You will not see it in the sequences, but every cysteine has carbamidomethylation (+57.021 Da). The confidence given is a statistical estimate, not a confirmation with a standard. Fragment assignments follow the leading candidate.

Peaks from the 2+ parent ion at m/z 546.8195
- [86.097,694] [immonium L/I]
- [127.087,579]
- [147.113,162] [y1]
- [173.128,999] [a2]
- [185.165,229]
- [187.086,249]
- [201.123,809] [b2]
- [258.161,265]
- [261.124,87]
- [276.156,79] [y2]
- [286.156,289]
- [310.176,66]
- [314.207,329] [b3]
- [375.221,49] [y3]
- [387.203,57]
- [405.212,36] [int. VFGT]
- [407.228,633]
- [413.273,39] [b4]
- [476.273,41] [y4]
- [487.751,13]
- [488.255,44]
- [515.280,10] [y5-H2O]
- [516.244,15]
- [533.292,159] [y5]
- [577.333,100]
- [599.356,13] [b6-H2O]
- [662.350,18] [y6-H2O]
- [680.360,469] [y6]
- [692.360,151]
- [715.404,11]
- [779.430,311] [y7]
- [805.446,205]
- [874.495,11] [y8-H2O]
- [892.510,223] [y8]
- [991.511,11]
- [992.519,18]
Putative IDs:
1. SLLVFGTVEK [firm]
PTMs: none
Monoisotopic mass: 1091.6227 Da
Mass error: +1.6 ppm
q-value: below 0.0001
Residues the ladder does not order: S1-L2

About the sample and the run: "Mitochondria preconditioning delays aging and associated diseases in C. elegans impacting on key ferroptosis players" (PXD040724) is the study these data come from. The sample under study is from Caenorhabditis elegans. Recorded for this sample: material: whole worms; extract: tryptic digest of worm lysate. Proteins were digested with trypsin. The instrument was Q Exactive.